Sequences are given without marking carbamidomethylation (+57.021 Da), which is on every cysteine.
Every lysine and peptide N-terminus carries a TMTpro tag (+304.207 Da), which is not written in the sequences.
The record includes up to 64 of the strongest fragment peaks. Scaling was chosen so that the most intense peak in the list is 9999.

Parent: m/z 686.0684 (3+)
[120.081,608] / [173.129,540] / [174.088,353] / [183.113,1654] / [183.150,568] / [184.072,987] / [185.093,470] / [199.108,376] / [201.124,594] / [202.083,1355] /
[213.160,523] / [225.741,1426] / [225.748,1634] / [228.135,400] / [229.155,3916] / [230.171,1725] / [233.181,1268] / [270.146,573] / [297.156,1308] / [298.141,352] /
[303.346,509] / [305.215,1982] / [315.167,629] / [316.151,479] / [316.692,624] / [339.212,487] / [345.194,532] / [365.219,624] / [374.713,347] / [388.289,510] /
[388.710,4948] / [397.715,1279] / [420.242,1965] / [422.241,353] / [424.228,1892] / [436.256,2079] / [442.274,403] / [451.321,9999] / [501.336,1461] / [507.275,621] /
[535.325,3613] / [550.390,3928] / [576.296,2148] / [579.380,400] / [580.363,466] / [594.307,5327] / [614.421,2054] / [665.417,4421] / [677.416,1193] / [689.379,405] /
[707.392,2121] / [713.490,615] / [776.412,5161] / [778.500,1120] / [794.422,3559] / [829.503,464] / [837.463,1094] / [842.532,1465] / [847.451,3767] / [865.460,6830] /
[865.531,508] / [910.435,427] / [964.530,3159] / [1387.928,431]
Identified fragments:
y1	451.32
b6	865.46
b3	594.31
b5-H2O	776.41
y3	665.42
y2	550.39
b6-H2O	847.45
b5	794.42
b7	964.53
b3-H2O	576.30
b4	707.39
whole tag	305.22
b1	420.24
internal SL-H2O	183.11
internal NS	202.08
internal LNS-H2O	297.16
y4	778.50
a6	837.46
internal NS-H2O	184.07
internal LNS	315.17
b2	507.28
internal SL	201.12
internal SL-CO	173.13
internal VL	213.16
y5	865.53
internal SID	316.15
b4-H2O	689.38
internal LN	228.14
internal NS-CO	174.09
internal SID-H2O	298.14
Interpretation: DSSLSAVLNSIDVK
Confidence: 0.99
Modified residues: only the fixed ones | Monoisotopic mass: 2055.1709 Da | Cleavages seen: 12 of 13 | Residues whose order the peaks leave open: L8-N9

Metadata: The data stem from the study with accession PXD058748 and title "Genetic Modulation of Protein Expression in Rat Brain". The sample was obtained from Rattus norvegicus. Recorded for this sample: material: whole brain. Digest: trypsin. For these measurements the instrument was Orbitrap Fusion and fragmentation was done by HCD.